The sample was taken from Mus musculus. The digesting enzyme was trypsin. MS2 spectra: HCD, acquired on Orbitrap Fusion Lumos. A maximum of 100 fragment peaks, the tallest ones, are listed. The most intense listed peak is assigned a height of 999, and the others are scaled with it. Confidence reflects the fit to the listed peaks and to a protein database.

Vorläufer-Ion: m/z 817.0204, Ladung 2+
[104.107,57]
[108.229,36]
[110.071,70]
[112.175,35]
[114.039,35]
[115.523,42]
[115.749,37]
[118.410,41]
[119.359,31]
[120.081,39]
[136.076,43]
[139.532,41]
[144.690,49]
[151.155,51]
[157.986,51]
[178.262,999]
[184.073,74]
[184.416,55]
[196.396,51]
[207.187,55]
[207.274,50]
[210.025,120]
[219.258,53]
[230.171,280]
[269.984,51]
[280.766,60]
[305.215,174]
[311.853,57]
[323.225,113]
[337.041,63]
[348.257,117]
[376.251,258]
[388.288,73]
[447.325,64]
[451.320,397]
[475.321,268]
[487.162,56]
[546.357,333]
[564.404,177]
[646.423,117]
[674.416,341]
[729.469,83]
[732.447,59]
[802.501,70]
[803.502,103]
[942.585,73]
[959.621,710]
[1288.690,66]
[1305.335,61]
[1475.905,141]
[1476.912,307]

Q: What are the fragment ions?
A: cleaved tag 305.215, a1 348.257, b1 376.251, a2 447.325, y1 451.320, b2 475.321, b3 546.357, y2 564.404, a4 646.423, b4 674.416, y6 959.621

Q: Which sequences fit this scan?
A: [TMTpro]-AVAQPGLQLK[TMTpro]
Match probability: 99%
Other contenders: -

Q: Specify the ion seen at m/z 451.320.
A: Identity of m/z 451.320: y1 - the last residue (K), charge 1+.